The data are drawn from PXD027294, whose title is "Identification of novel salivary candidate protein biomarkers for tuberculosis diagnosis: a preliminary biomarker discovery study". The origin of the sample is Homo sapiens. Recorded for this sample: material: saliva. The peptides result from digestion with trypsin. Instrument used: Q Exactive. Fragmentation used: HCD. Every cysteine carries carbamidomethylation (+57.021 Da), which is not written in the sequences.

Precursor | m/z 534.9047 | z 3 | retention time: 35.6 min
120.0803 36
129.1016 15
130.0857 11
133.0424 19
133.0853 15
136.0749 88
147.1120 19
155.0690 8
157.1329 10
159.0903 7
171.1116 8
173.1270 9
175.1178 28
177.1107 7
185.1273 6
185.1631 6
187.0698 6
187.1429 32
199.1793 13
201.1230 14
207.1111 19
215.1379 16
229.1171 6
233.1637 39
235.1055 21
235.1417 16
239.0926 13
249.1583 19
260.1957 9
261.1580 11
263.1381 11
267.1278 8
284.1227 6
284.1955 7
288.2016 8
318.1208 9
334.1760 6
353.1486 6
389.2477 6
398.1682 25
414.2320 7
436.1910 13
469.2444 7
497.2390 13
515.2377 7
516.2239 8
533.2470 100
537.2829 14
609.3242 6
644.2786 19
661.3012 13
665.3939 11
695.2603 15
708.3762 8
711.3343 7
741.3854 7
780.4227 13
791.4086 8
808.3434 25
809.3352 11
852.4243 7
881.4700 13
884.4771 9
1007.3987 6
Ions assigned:
175.12	y_1 +R
436.19	y_3 +TC
533.25	y_4 +P
267.13	y_4^2
661.30	y_5 +Q
1007.40	y_8 +DAC
235.11	b_2 +YA
398.17	b_3 +Y
497.24	b_4 +V
711.33	b_6 +VD
318.12	y_2-NH3
515.24	y_4-H2O
516.22	y_4-NH3
644.28	y_5-NH3
207.11	a_2
469.24	a_4
334.18	AYV internal
133.04	immonium C(cam)
136.07	immonium Y
Proposed peptides:
- YAYVVDACQPTCR (confidence 99%)
Elemental formula: C68H103N19O22S2; Theoretical neutral mass: 1601.6966 Da; Residues the ladder does not order: Y1-A2, A7-C8, T11-C12